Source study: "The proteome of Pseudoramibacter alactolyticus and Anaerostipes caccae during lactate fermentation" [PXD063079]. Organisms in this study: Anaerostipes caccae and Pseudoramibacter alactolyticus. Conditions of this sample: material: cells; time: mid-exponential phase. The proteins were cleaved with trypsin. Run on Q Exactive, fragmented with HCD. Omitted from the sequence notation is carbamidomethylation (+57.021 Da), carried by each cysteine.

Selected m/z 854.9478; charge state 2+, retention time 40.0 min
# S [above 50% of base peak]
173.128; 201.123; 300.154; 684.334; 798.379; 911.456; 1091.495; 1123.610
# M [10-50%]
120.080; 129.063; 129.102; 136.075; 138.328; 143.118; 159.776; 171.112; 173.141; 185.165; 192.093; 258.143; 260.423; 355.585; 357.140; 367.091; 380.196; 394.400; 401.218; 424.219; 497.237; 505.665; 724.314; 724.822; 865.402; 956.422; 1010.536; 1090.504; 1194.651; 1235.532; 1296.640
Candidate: TVGADAALVINPYYNK
Chance of being right: 99%
PTMs: none; Formula: C78H121N19O24; Share of listed intensity explained: 45%; Species: Pseudoramibacter alactolyticus; Residues the ladder does not order: T1-V2, A4-A6, P12-Y13, Y14-K16
Fragment ions: y1-H2O = 129.102 | immonium Y = 136.075 | a2 = 173.128 | b2 = 201.123 | b3 = 258.143 | y3 = 424.219 | b6-H2O = 497.237 | y5 = 684.334 | y6 = 798.379 | y7 = 911.456 | y8 = 1010.536 | y9 = 1123.610 | y10 = 1194.651